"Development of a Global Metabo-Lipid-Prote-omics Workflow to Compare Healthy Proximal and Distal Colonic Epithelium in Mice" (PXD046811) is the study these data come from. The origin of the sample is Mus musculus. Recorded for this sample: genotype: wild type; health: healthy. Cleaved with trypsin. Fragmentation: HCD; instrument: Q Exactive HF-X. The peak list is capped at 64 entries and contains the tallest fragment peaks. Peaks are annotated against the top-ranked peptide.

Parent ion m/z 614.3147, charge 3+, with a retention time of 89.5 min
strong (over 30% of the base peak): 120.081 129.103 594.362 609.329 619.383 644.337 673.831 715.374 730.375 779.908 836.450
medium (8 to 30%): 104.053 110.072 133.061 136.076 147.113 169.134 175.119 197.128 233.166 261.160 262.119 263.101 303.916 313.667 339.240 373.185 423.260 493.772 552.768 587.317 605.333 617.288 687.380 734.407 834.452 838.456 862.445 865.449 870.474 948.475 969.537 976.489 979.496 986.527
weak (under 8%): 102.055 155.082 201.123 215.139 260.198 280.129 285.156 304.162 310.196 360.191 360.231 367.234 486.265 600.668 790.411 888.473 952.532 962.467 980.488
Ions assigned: 104.053: imm(M), 120.081: imm(F), 129.103: y_1-H2O, 136.076: imm(Y), 147.113: y_1, 169.134: int PV-CO, 197.128: int PV, 215.139: int LT, 260.198: y_2, 262.119: int FN, 285.156: b_5-H2O++, 310.196: y_5++, 313.667: b_6-H2O++, 360.191: int PVY, 373.185: b_3, 423.260: y_3, 486.265: b_4, 587.317: b_5, 619.383: y_5, 644.337: b_6, 687.380: a_7, 715.374: b_7, 734.407: y_6, 834.452: a_8, 862.445: b_8, 865.449: y_7, 962.467: y_8-NH3, 976.489: b_9, 979.496: y_8
Match: RTDLTGAFNMDPVYLK
Match probability: 99%
Mods: none
Chemical formula: C82H129N21O25S
Mass error: +1.8 ppm
Cleavages seen: 12 of 15
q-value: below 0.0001
Source protein: Aromatic-L-amino-acid decarboxylase (Ddc, O88533)
Residues: 319-334
Species: Mus musculus
Stretches of unproven order: R1-D3, P12-V13